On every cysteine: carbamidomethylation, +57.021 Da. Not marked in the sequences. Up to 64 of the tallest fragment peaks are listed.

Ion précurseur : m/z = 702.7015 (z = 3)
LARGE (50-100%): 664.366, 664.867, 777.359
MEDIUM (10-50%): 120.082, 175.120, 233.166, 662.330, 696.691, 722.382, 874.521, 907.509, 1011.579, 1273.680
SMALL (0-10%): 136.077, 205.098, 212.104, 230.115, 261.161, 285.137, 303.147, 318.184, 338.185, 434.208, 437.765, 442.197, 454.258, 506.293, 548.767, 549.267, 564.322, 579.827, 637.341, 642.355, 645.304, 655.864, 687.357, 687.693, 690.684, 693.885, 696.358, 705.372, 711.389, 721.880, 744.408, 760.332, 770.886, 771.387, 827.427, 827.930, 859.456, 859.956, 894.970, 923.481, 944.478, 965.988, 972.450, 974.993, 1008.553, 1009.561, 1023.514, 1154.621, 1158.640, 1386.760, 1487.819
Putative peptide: LFGATETIDFHPNLLVYR
Assignment confidence: 0.90
Other possibilities: n/a
Chemical formula: C99H148N24O27; Theoretical neutral mass: 2105.0946 Da; Mass error: -5.6 ppm; Share of listed intensity explained: 38%; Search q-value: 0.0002; Precursor neutral mass: 2105.083 Da; Stretches of unproven order: L1-F2, T5-E6, P12-V16
Peak identities: 120.082 immonium F | 136.077 immonium Y | 175.120 y1 | 212.104 int GAT-H2O | 230.115 int GAT | 233.166 a2 | 261.161 b2 | 318.184 b3 | 338.185 y2 | 437.765 y7 2+ | 506.293 y8 2+ | 579.827 y9 2+ | 637.341 y10 2+ | 693.885 y11 2+ | 744.408 y12 2+ | 859.456 y14 2+ | 859.956 y14 2+ M+1 | 874.521 y7 | 894.970 y15 2+ | 923.481 y16 2+ | 1011.579 y8 | 1158.640 y9 | 1273.680 y10 | 1386.760 y11 | 1487.819 y12

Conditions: The sample was digested using trypsin. Fragment spectra were generated by HCD and measured on Orbitrap Exploris 480.